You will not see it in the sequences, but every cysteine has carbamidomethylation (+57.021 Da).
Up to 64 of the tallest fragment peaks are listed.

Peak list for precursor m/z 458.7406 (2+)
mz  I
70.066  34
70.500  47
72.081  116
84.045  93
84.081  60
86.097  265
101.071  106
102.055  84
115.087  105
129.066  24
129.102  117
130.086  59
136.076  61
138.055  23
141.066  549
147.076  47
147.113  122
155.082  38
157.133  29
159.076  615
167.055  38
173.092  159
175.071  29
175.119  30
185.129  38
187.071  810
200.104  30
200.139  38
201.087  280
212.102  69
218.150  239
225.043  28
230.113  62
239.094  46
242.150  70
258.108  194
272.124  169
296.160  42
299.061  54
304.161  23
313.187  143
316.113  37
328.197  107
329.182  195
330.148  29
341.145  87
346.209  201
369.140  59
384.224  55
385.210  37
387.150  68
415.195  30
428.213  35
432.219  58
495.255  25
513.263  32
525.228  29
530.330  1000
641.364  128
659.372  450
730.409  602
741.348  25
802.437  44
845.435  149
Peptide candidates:
1. ADAEALQAK (99%)
Modifications: none
Chemical formula: C38H65N11O15
Calculated monoisotopic mass: 915.4662 Da
Precursor mass error: +0.5 ppm
Share of listed intensity explained: 79%
Cleavages seen: 7 of 8
Protein match: Protein involved in gliding motility SprD (SAMN05444388_108159, A0A1M5RII7)
Species: Flavobacterium johnsoniae
Precursor neutral mass: 915.467 Da
What each peak is: 84.045 (imm. E-H2O), 84.081 (imm. K-NH3), 86.097 (imm. L/I), 101.071 (imm. Q), 102.055 (imm. E), 129.102 (y1-H2O), 130.086 (y1-NH3), 147.113 (y1), 157.133 (AL-CO internal), 159.076 (a2), 173.092 (AE-CO internal), 185.129 (AL internal), 187.071 (b2), 200.104 (QA internal), 200.139 (y2-H2O), 201.087 (AE internal), 218.150 (y2), 230.113 (a3), 242.150 (LQ internal), 258.108 (b3), 272.124 (AEA internal), 313.187 (ALQ internal), 316.113 (DAE internal), 328.197 (y3-H2O), 329.182 (y3-NH3), 346.209 (y3), 369.140 (b4-H2O), 384.224 (ALQA internal), 385.210 (AEAL internal), 387.150 (b4), 530.330 (y5), 641.364 (y6-H2O), 659.372 (y6), 730.409 (y7), 845.435 (y8)

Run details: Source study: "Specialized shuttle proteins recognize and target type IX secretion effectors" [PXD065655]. Sample origin: Flavobacterium johnsoniae. Experimental condition: strain: CJ1827 (streptomycin-resistant derivative of ATCC 17061); material: cell lysate; medium: Casitone Yeast Extract (CYE); extract: anti-GFP co-immunoprecipitation after DSSO cross-linking. Protein digestion was performed with trypsin. What were the spectra measured on? Q Exactive Plus. Fragment m/z values are singly charged equivalents where a charge could be assigned, and as recorded otherwise.